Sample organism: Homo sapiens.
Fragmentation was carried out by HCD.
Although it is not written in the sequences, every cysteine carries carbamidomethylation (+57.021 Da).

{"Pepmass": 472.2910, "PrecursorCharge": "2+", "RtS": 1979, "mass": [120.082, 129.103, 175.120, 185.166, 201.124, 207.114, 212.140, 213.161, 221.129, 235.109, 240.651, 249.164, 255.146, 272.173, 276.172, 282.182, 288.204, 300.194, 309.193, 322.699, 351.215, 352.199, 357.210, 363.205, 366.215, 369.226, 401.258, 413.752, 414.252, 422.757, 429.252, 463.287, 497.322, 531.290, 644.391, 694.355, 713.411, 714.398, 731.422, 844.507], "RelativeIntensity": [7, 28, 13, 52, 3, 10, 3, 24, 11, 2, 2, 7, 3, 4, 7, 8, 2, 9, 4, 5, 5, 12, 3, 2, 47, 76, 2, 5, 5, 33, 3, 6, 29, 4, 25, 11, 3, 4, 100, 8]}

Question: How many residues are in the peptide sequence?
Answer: 8 amino acid residues.

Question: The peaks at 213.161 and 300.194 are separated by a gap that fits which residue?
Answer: The observed gap, 87.033, agrees with the residue mass of serine (S), 87.032.

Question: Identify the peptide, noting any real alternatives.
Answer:
1. VLSFKPPR (99%)

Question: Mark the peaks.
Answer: immonium F (120.082) | y1 (175.120) | a2 (185.166) | LS internal (201.124) | SF-CO internal (207.114) | b2 (213.161) | SF internal (235.109) | y4-NH3++ (240.651) | y4++ (249.164) | y2-NH3 (255.146) | y2 (272.173) | FK internal (276.172) | b3-H2O (282.182) | b3 (300.194) | y5++ (322.699) | y3-H2O (351.215) | y3-NH3 (352.199) | y6-H2O++ (357.210) | SFK internal (363.205) | y6++ (366.215) | y3 (369.226) | y7-H2O++ (413.752) | y7-H2O++ isotope (414.252) | y7++ (422.757) | b4-H2O (429.252) | parent-H2O++ (463.287) | y4 (497.322) | y5 (644.391) | y6-H2O (713.411) | y6-NH3 (714.398) | y6 (731.422) | y7 (844.507)

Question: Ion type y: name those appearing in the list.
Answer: y1, y2, y3, y4, y5, y6 and y7.